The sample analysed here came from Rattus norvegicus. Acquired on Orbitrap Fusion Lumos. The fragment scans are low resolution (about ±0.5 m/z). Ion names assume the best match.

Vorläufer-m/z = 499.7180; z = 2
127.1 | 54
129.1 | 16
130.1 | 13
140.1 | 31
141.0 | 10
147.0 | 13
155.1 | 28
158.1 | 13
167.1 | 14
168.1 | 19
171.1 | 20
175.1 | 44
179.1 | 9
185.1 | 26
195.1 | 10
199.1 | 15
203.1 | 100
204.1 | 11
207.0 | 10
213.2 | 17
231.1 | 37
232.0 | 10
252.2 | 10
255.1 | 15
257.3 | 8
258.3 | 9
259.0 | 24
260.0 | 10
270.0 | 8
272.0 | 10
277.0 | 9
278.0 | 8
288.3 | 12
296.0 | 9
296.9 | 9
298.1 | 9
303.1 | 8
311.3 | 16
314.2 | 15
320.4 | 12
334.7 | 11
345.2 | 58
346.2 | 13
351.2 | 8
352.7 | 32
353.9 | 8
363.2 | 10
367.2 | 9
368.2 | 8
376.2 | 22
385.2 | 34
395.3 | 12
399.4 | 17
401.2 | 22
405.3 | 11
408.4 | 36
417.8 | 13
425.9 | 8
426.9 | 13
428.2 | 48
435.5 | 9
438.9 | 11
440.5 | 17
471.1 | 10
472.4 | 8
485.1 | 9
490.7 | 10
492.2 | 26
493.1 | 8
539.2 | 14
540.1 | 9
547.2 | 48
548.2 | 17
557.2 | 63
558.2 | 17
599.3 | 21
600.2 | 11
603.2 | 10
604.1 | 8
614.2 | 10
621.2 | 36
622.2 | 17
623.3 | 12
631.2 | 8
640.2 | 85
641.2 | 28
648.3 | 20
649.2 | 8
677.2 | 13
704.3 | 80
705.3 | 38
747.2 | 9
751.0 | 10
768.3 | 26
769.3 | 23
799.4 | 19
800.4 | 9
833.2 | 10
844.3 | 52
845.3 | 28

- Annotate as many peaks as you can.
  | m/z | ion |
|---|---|
| 158.1 | y1-NH3 |
| 175.1 | y1 |
| 203.1 | a2 |
| 213.2 | b2-H2O |
| 231.1 | b2 |
| 288.3 | y2 |
| 345.2 | y3 |
| 490.7 | parent-H2O++ |
| 492.2 | y4 |
| 493.1 | y4 13C |
| 621.2 | y5 |
| 622.2 | y5 13C |
| 768.3 | y6 |

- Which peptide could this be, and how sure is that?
  1. TEM(ox)EM(ox)GLR | very high, 99%

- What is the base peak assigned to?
  m/z 203.1, ion a2, the first 2 residues (TE), charge 1+, minus CO.